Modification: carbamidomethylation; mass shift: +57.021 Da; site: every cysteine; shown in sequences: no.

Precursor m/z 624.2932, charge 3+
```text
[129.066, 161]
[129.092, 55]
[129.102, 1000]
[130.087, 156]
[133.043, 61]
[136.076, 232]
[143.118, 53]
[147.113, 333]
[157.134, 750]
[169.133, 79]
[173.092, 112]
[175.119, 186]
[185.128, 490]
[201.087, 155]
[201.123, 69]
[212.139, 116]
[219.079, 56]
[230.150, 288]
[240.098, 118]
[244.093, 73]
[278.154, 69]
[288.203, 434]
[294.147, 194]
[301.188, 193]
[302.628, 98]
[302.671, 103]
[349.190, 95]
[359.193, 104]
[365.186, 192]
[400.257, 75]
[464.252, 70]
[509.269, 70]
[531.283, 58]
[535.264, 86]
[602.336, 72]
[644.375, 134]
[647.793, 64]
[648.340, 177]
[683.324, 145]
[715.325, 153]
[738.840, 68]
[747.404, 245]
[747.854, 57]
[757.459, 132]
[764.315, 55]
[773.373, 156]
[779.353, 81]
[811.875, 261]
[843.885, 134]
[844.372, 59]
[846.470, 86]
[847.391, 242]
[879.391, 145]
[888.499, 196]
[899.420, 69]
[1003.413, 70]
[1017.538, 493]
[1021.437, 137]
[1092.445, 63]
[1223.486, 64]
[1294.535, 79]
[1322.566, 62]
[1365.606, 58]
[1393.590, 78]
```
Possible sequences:
1. LAEQAERYEDMAVAM(+15.99)K (prob. 95%)
Modifications: oxidation on M15 | Chemical formula: C78H127N21O28S2 | Error: -1.2 ppm | Bonds covered: 8 of 15
Peak annotations:
mz,ion
129.10,y1-H2O
157.13,a2
185.13,b2
147.11,y1
230.15,y2-CH4SO
811.88,y14-CH4SO^2+
847.39,y15-CH4SO^2+
136.08,Y immonium
294.15,y2
301.19,y3-CH4SO
365.19,y3
130.09,y1-NH3
715.33,y12^2+
879.39,y15^2+
683.32,y12-CH4SO^2+
843.89,y14^2+
779.35,y13^2+
400.26,y4-CH4SO
602.34,y6-CH4SO
464.25,y4

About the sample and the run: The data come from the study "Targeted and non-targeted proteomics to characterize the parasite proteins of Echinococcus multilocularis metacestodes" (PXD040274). The sample was taken from Echinococcus multilocularis. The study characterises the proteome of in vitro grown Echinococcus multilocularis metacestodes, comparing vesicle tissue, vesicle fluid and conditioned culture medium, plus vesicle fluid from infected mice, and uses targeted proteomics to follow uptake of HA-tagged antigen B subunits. Sample conditions: material: metacestode vesicle tissue; method: nanoLC C18, Q Exactive, data-dependent label-free. Cleaved with trypsin. The fragmentation method was HCD.